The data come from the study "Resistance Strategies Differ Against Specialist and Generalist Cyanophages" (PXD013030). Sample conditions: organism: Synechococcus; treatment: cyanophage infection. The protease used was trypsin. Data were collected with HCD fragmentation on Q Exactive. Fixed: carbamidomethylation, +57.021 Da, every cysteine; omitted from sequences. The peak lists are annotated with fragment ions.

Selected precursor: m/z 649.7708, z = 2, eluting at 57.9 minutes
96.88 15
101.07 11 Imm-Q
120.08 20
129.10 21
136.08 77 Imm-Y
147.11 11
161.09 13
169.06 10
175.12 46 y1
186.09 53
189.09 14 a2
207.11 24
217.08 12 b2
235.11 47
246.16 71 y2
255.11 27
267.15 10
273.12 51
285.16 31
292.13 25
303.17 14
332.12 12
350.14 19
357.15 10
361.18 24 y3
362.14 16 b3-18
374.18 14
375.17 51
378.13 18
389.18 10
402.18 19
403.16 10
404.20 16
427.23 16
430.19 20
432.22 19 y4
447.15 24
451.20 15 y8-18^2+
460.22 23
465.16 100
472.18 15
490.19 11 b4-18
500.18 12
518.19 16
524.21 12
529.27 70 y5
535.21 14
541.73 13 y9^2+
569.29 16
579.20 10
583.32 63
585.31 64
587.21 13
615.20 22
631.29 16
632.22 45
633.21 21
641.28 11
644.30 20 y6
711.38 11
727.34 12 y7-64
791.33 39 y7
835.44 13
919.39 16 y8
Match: DTYQM[+15.9949]DPAN[+0.9840]AR
Reliability: 99%
Calculated monoisotopic mass: 1297.5245 Da | Precursor mass error: +2.0 ppm | Share of listed intensity explained: 30% | Cleavages seen: 9 of 10 | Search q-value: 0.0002 | Measured neutral mass: 1297.527 Da